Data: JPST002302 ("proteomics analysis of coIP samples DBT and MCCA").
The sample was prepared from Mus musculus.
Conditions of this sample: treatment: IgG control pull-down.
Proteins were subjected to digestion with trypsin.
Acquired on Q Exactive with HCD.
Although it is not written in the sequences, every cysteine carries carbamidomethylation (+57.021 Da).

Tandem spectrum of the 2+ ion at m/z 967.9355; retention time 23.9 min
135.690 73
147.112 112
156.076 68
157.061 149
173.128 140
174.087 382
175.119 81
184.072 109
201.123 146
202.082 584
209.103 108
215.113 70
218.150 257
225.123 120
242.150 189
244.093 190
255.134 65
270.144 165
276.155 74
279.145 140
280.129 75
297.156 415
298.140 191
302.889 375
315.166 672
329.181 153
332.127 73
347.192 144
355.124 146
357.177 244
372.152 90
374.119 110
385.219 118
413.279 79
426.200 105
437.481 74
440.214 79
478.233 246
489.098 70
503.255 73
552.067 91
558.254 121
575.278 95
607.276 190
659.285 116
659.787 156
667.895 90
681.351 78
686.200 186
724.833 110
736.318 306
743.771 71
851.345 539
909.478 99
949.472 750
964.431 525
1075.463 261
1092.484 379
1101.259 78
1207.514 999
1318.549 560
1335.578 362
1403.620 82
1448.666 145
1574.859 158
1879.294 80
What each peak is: y1 at 147.112, y2 at 218.150, y3 at 347.192, y4 at 478.233, y5 at 607.276, y6 at 736.318, y7 at 851.345, y8 at 964.431, y9 at 1092.484, y10 at 1207.514, y11 at 1335.578, y12 at 1448.666, y12(2+) at 724.833, y2-17 at 201.123, y3-18 at 329.181, y9-17 at 1075.463, y11-17 at 1318.549, y11-18(2+) at 659.285, internal NS-28 at 174.087, internal NS-18 at 184.072, internal NS at 202.082, internal LQ at 242.150, internal QD at 244.093, internal NSL-18 at 297.156, internal NSL at 315.166, internal MEA at 332.127, internal LQD at 357.177, internal QDQ at 372.152, internal DEE at 374.119, y11-18(2+) 13C at 659.787
Candidate: ERNSLQDQLDEEMEAK - 90%
Chemical formula: C77H127N23O33S
Theoretical neutral mass: 1933.8687 Da
Bond coverage: 12 of 15
Species: Mus musculus
Observed mass: 1933.856 Da
Order not fixed by the main ion series: E1-S4